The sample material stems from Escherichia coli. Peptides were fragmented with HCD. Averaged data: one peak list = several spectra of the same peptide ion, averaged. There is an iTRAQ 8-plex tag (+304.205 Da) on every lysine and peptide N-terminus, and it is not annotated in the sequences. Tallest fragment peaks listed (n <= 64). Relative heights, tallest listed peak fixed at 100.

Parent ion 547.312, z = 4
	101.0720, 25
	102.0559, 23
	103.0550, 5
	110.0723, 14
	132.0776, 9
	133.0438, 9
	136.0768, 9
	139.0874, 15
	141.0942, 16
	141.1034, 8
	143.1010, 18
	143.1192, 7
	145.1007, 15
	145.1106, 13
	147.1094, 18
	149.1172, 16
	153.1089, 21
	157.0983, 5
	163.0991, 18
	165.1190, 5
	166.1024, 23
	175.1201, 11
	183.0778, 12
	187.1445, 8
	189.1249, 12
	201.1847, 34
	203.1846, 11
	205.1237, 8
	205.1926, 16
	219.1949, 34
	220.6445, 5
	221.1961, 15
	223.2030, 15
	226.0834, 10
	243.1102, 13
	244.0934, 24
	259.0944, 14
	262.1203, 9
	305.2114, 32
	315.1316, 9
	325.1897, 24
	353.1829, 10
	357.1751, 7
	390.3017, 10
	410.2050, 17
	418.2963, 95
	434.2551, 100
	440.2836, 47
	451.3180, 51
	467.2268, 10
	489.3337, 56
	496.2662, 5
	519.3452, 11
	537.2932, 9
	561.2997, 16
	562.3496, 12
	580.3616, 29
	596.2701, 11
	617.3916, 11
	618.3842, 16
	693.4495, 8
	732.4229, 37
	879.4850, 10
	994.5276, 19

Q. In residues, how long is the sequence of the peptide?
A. The peptide has 14 residues.

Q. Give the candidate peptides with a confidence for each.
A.
- LAQDFNQLASTLEK	very strong, 99%

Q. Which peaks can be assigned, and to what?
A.
ion	m/z
y1	451.3180
y2	580.3616
y3	693.4495
b1	418.2963
b2	489.3337
b3	617.3916
b4	732.4229
b5	879.4850
y2-H2O	562.3496
a1	390.3017
int AQD	315.1316
immonium Q	101.0720
immonium E	102.0559
tag ion	305.2114

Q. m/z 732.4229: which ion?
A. The m/z 732.4229 peak is b4, meaning the first 4 residues (LAQD), charge 1+.